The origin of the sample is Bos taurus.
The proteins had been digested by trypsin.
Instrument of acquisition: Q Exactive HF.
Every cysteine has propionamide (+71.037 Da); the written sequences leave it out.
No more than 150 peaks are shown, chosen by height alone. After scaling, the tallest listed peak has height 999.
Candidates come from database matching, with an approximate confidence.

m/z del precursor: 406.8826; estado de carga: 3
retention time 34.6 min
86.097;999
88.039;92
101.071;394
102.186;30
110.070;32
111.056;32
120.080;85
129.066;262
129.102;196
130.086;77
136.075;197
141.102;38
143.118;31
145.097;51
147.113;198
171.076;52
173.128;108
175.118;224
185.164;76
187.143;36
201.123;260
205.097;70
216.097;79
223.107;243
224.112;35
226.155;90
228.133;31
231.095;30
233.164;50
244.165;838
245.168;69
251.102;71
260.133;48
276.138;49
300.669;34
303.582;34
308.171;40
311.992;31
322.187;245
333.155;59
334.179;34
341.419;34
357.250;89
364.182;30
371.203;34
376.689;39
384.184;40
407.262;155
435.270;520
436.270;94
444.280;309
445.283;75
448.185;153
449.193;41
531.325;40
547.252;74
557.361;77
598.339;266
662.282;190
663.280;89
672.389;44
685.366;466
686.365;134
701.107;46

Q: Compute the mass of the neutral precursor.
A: M = (m/z − 1.00728) × 3 = 1217.626 Da.

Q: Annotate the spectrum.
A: 86.097 = imm. L/I; 88.039 = imm. D; 129.102 = y1-H2O; 130.086 = y1-NH3; 147.113 = y1; 226.155 = y2-H2O; 244.165 = y2; 245.168 = y2 iso1; 276.138 = b2; 333.155 = b3; 357.250 = y3; 384.184 = b4-CH4SO; 444.280 = y4; 445.283 = y4 iso1; 448.185 = b4; 449.193 = b4 iso1; 547.252 = b5; 557.361 = y5; 662.282 = b6; 663.280 = b6 iso1; 672.389 = y6

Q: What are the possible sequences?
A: M[Oxidation]KGDVDISLPK (0.90)

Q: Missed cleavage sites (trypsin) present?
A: Count: 1. Location: after K2.